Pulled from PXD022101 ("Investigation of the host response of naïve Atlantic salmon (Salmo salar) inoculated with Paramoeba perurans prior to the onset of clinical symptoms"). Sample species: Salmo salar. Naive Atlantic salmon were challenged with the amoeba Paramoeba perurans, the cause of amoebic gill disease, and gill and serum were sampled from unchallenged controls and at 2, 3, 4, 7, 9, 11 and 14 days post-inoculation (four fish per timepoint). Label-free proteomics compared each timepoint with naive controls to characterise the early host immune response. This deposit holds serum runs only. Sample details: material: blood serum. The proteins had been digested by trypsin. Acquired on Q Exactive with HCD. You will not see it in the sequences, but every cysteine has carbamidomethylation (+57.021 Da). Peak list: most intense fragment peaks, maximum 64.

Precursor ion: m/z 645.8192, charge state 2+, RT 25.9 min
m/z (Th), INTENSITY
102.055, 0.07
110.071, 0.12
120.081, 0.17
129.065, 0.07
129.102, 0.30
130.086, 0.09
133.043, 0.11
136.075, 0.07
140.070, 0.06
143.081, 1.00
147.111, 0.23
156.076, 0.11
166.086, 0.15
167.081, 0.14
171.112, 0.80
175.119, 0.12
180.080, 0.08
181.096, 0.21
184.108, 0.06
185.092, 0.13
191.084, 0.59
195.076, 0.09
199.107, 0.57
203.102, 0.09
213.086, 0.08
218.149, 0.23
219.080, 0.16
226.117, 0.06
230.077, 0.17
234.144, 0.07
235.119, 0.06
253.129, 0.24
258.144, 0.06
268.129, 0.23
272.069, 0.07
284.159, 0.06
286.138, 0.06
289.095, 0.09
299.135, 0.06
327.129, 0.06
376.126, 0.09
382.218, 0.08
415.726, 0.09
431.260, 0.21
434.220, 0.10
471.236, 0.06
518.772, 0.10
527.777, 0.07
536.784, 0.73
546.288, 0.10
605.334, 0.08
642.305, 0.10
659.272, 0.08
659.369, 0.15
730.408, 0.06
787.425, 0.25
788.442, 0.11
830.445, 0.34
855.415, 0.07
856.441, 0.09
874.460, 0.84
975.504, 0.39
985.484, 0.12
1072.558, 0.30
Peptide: SMPTSGALDNVAK 0.99
Mods: none | Formula: C53H91N15O20S | Theoretical neutral mass: 1289.6286 Da | Bonds covered: 10 of 12 | Precursor neutral mass: 1289.624 Da | Order not fixed by the main ion series: S1-M2, N10-V11
Matched peaks:
y1: 147.111
y2: 218.149
y4: 431.260
y5: 546.288
y6: 659.369
y7: 730.408
y8: 787.425
y9: 874.460
y10: 975.504
y11: 1072.558
y11^2+: 536.784
b2: 219.080
y1-H2O: 129.102
y1-NH3: 130.086
y9-H2O: 856.441
y11-H2O^2+: 527.777
a2: 191.084
internal-PTS-H2O: 268.129
internal-PTS: 286.138